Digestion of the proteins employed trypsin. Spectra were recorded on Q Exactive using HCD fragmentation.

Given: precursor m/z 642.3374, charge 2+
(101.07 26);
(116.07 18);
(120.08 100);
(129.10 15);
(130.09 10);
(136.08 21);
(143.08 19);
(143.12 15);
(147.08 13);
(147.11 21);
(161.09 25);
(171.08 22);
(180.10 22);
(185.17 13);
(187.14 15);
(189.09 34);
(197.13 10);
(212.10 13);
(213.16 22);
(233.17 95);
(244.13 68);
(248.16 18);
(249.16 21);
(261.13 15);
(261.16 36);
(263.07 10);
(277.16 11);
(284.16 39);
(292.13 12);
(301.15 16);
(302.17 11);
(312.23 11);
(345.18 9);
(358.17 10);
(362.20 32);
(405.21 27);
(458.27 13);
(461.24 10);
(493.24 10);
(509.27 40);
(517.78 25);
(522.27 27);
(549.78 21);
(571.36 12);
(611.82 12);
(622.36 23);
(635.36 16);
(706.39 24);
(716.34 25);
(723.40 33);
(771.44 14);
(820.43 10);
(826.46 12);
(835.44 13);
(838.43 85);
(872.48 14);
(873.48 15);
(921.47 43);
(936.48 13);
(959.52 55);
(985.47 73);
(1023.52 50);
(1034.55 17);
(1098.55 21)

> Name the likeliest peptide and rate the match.
- FLSTEAISIM(ox)R: secure

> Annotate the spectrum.
mz,ion
522.27,y4
635.36,y5
706.39,y6
835.44,y7
936.48,y8
1023.52,y9
261.16,b2
458.27,y4-CH4SO
571.36,y5-CH4SO
771.44,y7-CH4SO
872.48,y8-CH4SO
959.52,y9-CH4SO
233.17,a2
284.16,int(LST-H2O)
302.17,int(LST)
120.08,F immonium
873.48,y8-CH4SO 13C